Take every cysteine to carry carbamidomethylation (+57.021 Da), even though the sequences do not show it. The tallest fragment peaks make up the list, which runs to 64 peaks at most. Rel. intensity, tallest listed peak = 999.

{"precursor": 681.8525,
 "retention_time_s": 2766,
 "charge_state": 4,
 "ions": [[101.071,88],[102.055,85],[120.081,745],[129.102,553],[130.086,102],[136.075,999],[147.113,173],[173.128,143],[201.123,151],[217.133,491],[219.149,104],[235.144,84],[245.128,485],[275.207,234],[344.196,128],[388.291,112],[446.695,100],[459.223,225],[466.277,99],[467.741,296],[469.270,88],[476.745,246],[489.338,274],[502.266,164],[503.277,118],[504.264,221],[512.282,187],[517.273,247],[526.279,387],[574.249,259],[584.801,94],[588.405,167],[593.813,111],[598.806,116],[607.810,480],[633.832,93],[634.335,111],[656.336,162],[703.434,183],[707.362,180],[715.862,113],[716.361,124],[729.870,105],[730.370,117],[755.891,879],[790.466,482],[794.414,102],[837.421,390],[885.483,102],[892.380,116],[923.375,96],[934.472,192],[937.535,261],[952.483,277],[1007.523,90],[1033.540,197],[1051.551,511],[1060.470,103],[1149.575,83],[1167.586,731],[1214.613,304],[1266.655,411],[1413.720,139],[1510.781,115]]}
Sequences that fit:
1. SKLHQAEGTVYPFVDDFSDVTIKK [very high, 99%]
Chemical formula: C124H190N30O39 | Calculated monoisotopic mass: 2723.3806 Da | Mass error: +0.1 ppm | Intensity explained: 89% | Cleavages seen: 16 of 23 | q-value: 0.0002 | Protein match: Isoform 6 of Titin (TTN, Q8WZ42-6) | Location: 4370-4393 | Species: Homo sapiens | Measured neutral mass: 2723.381 Da | Order taken from the database: S1-H4, Q5-E7, G8-T9
Peaks accounted for:
101.071 → imm Q
102.055 → imm E
120.081 → imm F
129.102 → y1-H2O
130.086 → y1-NH3
136.075 → imm Y
147.113 → y1
173.128 → TV-CO internal
201.123 → TV internal
217.133 → PF-CO internal
245.128 → PF internal
275.207 → y2
344.196 → PFV internal
388.291 → y3
459.223 → PFVD internal
466.277 → b4
467.741 → b9-H2O^2
469.270 → y8^2
476.745 → b9^2
489.338 → y4
504.264 → y13^3
517.273 → b10-H2O^2
526.279 → b10^2
574.249 → PFVDD internal
588.405 → y5
598.806 → b11-H2O^2
607.810 → b11^2
633.832 → y11^2
634.335 → y11^2 M+1
656.336 → b12^2
703.434 → y6
707.362 → y12^2
729.870 → b13^2
730.370 → b13^2 M+1
755.891 → y13^2
790.466 → y7
794.414 → b7
837.421 → y14^2
934.472 → b9-H2O
937.535 → y8
952.483 → b9
1033.540 → b10-H2O
1051.551 → b10
1149.575 → y10-H2O
1167.586 → y10
1214.613 → b11
1266.655 → y11
1413.720 → y12
1510.781 → y13

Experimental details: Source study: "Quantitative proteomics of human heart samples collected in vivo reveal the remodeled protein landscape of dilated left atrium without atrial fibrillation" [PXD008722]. The origin of the sample is Homo sapiens. Sample conditions: material: right atrium biopsy; clinical group: mitral valve regurgitation; fraction: 8. Digestion enzyme: trypsin. Precursors were fragmented using HCD; instrument: Q Exactive.